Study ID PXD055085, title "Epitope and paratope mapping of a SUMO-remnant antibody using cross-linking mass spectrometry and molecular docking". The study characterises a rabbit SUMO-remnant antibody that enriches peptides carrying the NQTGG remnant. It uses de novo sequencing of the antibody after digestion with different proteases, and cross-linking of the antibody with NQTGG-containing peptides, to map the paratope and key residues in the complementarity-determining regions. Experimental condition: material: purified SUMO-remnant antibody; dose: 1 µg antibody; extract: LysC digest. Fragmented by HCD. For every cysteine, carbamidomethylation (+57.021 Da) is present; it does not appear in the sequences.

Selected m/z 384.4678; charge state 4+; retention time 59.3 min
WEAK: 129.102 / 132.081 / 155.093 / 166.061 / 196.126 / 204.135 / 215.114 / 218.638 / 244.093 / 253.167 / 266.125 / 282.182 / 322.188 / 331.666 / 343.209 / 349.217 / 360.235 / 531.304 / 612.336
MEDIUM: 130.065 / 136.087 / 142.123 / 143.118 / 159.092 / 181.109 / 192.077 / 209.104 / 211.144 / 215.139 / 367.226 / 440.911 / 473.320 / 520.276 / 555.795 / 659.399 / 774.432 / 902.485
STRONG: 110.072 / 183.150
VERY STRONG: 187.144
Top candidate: TLPIAHQDWLRGK
Estimated confidence: secure
Modified residues: none | Formula: C70H111N21O18 | Monoisotopic mass: 1533.8416 Da | Explained intensity: 80% | Cleavages seen: 10 of 12 | Precursor neutral mass: 1533.842 Da | Residues whose order the peaks leave open: T1-L2, G12-K13
Ion assignments: 204.14 -> y2; 360.24 -> y3; 473.32 -> y4; 659.40 -> y5; 774.43 -> y6; 902.49 -> y7; 520.28 -> y8^2+; 555.80 -> y9^2+; 612.34 -> y10^2+; 440.91 -> y11^3+; 215.14 -> b2; 129.10 -> y1-H2O; 343.21 -> y3-NH3; 187.14 -> a2; 181.11 -> AH-CO internal; 183.15 -> LP-CO internal; 209.10 -> AH internal; 211.14 -> LP internal; 244.09 -> QD internal; 266.13 -> HQ internal; 282.18 -> PIA internal; 322.19 -> IAH internal; 110.07 -> H immonium; 159.09 -> W immonium